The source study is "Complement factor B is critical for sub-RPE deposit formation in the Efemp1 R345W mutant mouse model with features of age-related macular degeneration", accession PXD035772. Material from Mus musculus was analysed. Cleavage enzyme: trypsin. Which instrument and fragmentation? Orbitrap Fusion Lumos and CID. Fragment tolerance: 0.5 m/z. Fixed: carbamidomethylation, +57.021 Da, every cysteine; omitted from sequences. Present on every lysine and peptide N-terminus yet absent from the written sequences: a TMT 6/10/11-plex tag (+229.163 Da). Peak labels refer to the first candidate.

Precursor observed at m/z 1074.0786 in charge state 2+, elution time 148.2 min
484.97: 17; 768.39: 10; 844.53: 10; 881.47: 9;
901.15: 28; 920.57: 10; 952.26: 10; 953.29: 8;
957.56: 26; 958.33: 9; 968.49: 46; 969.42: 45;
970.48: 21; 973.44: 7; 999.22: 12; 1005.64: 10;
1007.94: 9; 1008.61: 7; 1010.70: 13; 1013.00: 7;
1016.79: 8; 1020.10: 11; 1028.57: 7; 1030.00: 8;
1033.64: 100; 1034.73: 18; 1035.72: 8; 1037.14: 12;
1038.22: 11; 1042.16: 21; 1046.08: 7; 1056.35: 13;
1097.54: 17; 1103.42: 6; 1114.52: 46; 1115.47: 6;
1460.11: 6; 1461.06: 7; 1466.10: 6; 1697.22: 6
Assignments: 1114.52 is y10 | 1033.64 is b7 | 844.53 is b13++ | 901.15 is b14++ +I | 957.56 is b15++ +I | 1097.54 is y10-NH3 | 1016.79 is b7-NH3 | 1005.64 is a7 | 920.57 is b6 or y8 | 1034.73 is b7 iso1 | 1115.47 is y10 iso1
Hits:
- LIQHAQIPPEDSEIITN (90%)
Modifications: only the fixed ones
Molecular formula: C92[13C]4H156N23[15N]O31
Calculated monoisotopic mass: 2146.1473 Da
Precursor mass error: -2.2 ppm
Cleavages seen: 4 of 16
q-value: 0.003
Organism: Mus musculus
Observed mass: 2146.143 Da
Cleavage: one end was not made by the enzyme
Order not fixed by the main ion series: L1-I7, P8-E13, T16-N17